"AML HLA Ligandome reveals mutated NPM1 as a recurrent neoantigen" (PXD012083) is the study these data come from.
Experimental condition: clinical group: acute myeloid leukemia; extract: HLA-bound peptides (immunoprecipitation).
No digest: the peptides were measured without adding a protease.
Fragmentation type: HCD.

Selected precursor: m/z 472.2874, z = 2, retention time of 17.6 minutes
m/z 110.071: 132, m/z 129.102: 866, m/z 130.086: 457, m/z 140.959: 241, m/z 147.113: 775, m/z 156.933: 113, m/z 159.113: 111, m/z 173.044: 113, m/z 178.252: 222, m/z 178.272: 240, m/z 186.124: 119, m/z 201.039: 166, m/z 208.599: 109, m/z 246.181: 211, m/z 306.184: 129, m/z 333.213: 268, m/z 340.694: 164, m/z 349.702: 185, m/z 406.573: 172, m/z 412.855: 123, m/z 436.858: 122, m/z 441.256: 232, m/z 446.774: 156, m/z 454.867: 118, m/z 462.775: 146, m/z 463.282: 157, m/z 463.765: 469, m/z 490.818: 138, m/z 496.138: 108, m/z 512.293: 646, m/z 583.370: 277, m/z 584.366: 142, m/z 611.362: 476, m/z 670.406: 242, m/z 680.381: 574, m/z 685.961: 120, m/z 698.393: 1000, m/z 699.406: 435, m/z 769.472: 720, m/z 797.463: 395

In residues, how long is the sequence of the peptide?
Number of residues: 9.

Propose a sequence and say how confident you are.
RVANAVSVK (prob. 99%)

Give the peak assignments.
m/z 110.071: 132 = unknown, m/z 129.102: 866 = y1-H2O, m/z 130.086: 457 = y1-NH3, m/z 140.959: 241 = unknown, m/z 147.113: 775 = y1, m/z 156.933: 113 = unknown, m/z 159.113: 111 = unknown, m/z 173.044: 113 = unknown, m/z 178.252: 222 = unknown, m/z 178.272: 240 = unknown, m/z 186.124: 119 = unknown, m/z 201.039: 166 = unknown, m/z 208.599: 109 = unknown, m/z 246.181: 211 = y2, m/z 306.184: 129 = b6²⁺, m/z 333.213: 268 = y3, m/z 340.694: 164 = b7-H2O²⁺, m/z 349.702: 185 = b7²⁺, m/z 406.573: 172 = unknown, m/z 412.855: 123 = unknown, m/z 436.858: 122 = unknown, m/z 441.256: 232 = b4, m/z 446.774: 156 = unknown, m/z 454.867: 118 = unknown, m/z 462.775: 146 = unknown, m/z 463.282: 157 = prec-H2O²⁺, m/z 463.765: 469 = unknown, m/z 490.818: 138 = unknown, m/z 496.138: 108 = unknown, m/z 512.293: 646 = b5, m/z 583.370: 277 = a6, m/z 584.366: 142 = unknown, m/z 611.362: 476 = b6, m/z 670.406: 242 = unknown, m/z 680.381: 574 = b7-H2O, m/z 685.961: 120 = unknown, m/z 698.393: 1000 = b7, m/z 699.406: 435 = unknown, m/z 769.472: 720 = a8, m/z 797.463: 395 = b8

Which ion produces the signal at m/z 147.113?
m/z 147.113 represents y1, namely the last residue (K), charge 1+.

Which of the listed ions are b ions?
b4, b5, b6, b7 and b8.

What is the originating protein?
Caspase-9 (CASP9, P55211), residues 386 to 394.